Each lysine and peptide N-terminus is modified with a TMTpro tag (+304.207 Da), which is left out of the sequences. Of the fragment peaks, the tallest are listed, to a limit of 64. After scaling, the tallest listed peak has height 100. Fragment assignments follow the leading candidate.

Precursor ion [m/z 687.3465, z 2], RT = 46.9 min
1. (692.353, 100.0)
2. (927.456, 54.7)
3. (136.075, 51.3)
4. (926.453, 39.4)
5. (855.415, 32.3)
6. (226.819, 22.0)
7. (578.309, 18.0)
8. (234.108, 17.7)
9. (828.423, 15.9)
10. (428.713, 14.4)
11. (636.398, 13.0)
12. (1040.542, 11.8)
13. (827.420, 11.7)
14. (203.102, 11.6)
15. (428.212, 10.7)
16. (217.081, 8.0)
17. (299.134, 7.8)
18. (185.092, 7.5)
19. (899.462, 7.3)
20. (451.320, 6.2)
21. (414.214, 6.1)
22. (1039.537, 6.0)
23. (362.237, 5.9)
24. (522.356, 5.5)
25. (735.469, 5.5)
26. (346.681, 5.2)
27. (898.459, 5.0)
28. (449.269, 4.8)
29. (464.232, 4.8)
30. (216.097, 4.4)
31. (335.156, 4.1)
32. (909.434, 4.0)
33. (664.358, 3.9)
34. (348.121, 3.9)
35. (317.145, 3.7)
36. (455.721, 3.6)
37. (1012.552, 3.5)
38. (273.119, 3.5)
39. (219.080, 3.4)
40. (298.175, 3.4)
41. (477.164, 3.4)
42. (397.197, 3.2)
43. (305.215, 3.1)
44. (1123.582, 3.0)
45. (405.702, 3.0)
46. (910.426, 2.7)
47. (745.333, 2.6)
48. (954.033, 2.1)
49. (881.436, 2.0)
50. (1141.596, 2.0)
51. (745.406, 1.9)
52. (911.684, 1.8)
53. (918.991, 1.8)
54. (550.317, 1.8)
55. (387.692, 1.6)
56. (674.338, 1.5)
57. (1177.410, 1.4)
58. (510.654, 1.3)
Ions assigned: 234.11 -> y2 | 335.16 -> y3 | 362.24 -> b1 | 449.27 -> b2 | 578.31 -> b3 | 692.35 -> b4 | 855.42 -> b5 | 926.45 -> b6 | 1039.54 -> b7 | 216.10 -> y2-H2O | 217.08 -> y2-NH3 | 317.15 -> y3-H2O | 674.34 -> b4-H2O | 909.43 -> b6-NH3 | 550.32 -> a3 | 664.36 -> a4 | 827.42 -> a5 | 898.46 -> a6 | 185.09 -> internal-TT-H2O | 203.10 -> internal-TT | 136.08 -> Y immonium | 305.22 -> cleaved tag
Match: GSENYALTTN [99%]
Modified residues: only the fixed ones
Molecular formula: C52[13C]7H93N13[15N]2O22
Precursor error: -0.8 ppm
Share of listed intensity explained: 58%
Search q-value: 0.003
Observed mass: 1372.678 Da

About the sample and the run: Digestion of the proteins employed trypsin. Mass spectrometer used: Orbitrap Fusion Lumos.